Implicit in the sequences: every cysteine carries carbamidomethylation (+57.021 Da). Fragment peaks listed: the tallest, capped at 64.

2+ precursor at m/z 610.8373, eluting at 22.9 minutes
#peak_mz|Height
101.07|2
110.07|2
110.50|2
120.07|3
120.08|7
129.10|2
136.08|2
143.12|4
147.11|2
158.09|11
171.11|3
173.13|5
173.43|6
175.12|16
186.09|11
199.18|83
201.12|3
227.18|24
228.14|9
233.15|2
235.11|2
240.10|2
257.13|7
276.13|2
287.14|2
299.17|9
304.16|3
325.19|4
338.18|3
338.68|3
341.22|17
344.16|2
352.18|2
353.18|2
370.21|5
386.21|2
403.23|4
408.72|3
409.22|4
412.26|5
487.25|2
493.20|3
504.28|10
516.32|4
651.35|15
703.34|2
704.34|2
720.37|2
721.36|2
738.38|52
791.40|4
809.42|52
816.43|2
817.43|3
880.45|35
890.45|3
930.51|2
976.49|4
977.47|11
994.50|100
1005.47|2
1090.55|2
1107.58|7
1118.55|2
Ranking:
1) IINAASFTVER - 99%
Mods: none; Molecular formula: C54H89N15O17; Theoretical neutral mass: 1219.6561 Da; Explained intensity: 87%; Cleavages seen: 10 of 10; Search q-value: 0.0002; Observed mass: 1219.660 Da; Order not shown by the fragments: none
Annotated peaks: 120.08 immonium F, 158.09 y1-NH3, 173.13 int(TV-CO), 175.12 y1, 186.09 int(NA), 199.18 a2, 201.12 int(TV), 227.18 b2, 228.14 int(IN), 235.11 int(SF), 257.13 int(NAA), 287.14 y2-NH3, 299.17 int(INA), 304.16 y2, 341.22 b3, 344.16 int(NAAS), 370.21 int(INAA), 386.21 y3-NH3, 403.23 y3, 412.26 b4, 487.25 y4-NH3, 504.28 y4, 651.35 y5, 720.37 y6-H2O, 721.36 y6-NH3, 738.38 y6, 791.40 y7-H2O, 809.42 y7, 880.45 y8, 976.49 y9-H2O, 977.47 y9-NH3, 994.50 y9, 1090.55 y10-NH3, 1107.58 y10

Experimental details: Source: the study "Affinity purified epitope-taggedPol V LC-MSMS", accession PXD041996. Sample: Arabidopsis thaliana. The sample: strain: T87 cell line; material: cultured cells; genotype: stably expressing 3xFLAG-10xHis-NRPE1 and GFP; extract: anti-FLAG affinity purified Pol V complex; medium: JPL3 medium. Digestion protease: trypsin. Acquisition details: instrument Q Exactive, fragmentation HCD.